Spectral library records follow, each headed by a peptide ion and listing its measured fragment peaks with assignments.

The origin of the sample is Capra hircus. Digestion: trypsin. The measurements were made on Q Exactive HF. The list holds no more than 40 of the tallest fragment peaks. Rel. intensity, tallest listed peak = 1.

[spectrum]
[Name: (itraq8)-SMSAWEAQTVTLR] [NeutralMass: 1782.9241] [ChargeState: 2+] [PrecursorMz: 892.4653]
m/e	INTENSITY	assignment
139.087	0.09
147.109	0.11
158.092	0.10	y1-NH3
159.091	0.18	W immonium
175.119	0.57	y1
201.183	0.36
203.183	0.15
205.191	0.14
219.193	0.16
312.167	0.09
374.231	0.33
392.242	0.39	b1
396.188	0.19
480.257	0.16
523.280	0.12	b2
536.283	0.11
537.277	0.16
564.279	0.18
589.368	0.09	y5
592.301	0.10	b3-H2O
610.315	0.21	b3
621.295	0.16
681.349	0.23	b4
788.462	0.39	y7
832.433	0.11
867.425	0.16	b5
875.438	0.54
917.507	0.19	y8
996.476	0.18	b6
1067.506	0.11	b7
1103.587	0.24	y9
1174.626	0.20	y10
1261.657	0.32	y11
1392.694	0.29	y12
1435.690	0.13
1461.717	0.10
1479.725	1.00	b11-NH3
1637.823	0.10
1641.812	0.11
1643.855	0.11
ID confidence: 0.99

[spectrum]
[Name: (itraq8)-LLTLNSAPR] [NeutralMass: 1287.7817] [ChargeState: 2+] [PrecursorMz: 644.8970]
m/e	INTENSITY	assignment
112.087	0.07	R-NH3 immonium
140.082	0.06
141.092	0.05
141.102	0.07
145.101	0.10
147.109	0.14
158.093	0.05	y1-NH3
163.111	0.06
175.119	0.12	y1
201.182	0.25
203.184	0.12
212.139	0.06
219.193	0.08
255.145	0.46	y2-NH3
272.172	0.18	y2
304.226	0.09
305.210	0.09
310.212	0.05
326.183	0.07	y3-NH3
343.210	0.08	y3
390.298	0.09	a1
418.294	0.40	b1
430.241	0.07	y4
527.252	0.06	y5-NH3
531.378	0.12	b2
544.285	0.12	y5
614.417	0.07	b3-H2O
632.427	0.10	b3
657.369	0.14	y6
745.521	0.05
758.416	0.31	y7
859.557	0.06	b5
871.501	0.57	y8
881.488	0.08
984.584	1.00
1068.607	0.06
1070.603	0.14
1142.676	0.16
1146.690	0.22
1148.697	0.20
ID confidence: 0.99

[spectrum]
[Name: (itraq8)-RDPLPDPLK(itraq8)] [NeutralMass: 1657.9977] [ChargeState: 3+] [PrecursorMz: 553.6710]
m/e	INTENSITY	assignment
110.071	0.19
139.087	0.10
141.091	0.12
141.103	0.10
145.100	0.13
147.110	0.22
153.107	0.16
159.104	0.11
163.112	0.14
183.149	0.41	int PL-CO
185.093	0.13	int DP-CO
201.182	0.47
203.183	0.33
205.190	0.20
211.145	0.15	int PL
213.087	0.33	int DP
219.192	0.27
221.195	0.19
223.201	0.10
231.159	0.11	b1 2+
252.679	0.30
288.672	0.99	b2 2+
305.209	0.17	intact tag
337.200	0.28	b3 2+
379.743	1.00
393.740	0.49	b4 2+
442.266	0.20	b5 2+
444.285	0.10
451.315	0.72	y1
461.311	0.16	b1
463.789	0.09
499.780	0.83	b6 2+
559.310	0.49	b2-NH3
564.398	0.26	y2
576.334	0.41	b2
661.452	0.58	y3
758.477	0.53	a4
786.473	0.33	b4
856.456	0.11
998.552	0.46	b6
ID confidence: 0.99